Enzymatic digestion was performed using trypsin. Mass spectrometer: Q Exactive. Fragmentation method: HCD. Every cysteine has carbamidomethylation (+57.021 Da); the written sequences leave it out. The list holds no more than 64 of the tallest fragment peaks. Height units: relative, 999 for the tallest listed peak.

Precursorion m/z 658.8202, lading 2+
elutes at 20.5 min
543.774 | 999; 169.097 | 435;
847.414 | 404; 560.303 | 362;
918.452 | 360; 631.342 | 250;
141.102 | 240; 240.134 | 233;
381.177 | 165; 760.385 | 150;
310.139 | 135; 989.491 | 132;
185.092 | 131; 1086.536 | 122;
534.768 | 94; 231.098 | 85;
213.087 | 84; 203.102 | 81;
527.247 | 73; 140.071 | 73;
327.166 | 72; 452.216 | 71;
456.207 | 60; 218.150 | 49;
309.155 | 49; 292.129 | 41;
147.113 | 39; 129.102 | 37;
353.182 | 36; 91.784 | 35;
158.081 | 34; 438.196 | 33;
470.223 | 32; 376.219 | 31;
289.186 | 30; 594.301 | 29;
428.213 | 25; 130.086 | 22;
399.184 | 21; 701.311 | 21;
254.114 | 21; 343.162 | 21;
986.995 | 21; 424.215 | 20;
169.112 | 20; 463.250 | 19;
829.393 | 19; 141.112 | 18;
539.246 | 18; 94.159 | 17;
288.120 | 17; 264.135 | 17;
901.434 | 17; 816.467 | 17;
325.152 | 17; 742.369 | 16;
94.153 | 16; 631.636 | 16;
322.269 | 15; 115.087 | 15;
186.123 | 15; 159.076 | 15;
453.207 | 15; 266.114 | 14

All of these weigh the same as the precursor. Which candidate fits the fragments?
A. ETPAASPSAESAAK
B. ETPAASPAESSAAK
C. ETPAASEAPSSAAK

C, peptide ETPAASEAPSSAAK. Match counts for b and y ions: 15 for A, 16 for B and 18 for C.

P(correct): 0.99
Assignments: {"y1-H2O": 129.102, "y1-NH3": 130.086, "internal-PA-CO": 141.102, "y1": 147.113, "internal-AS": 159.076, "internal-PA": 169.097, "internal-PS": 185.092, "a2": 203.102, "b2-H2O": 213.087, "y2": 218.150, "b2": 231.098, "internal-PAA": 240.134, "internal-ASE": 288.120, "y3": 289.186, "b3-H2O": 310.139, "internal-PAAS": 327.166, "internal-APSS": 343.162, "y4": 376.219, "b4-H2O": 381.177, "b4": 399.184, "y9++": 424.215, "b5-H2O": 452.216, "internal-PAASE": 456.207, "y5": 463.250, "b5": 470.223, "internal-PAASEA": 527.247, "y12-H2O++": 534.768, "b6-H2O": 539.246, "y12++": 543.774, "y6": 560.303, "y13++": 594.301, "y7": 631.342, "y8-H2O": 742.369, "y8": 760.385, "y9": 847.414, "y10-NH3": 901.434, "y10": 918.452, "y11": 989.491, "y12": 1086.536}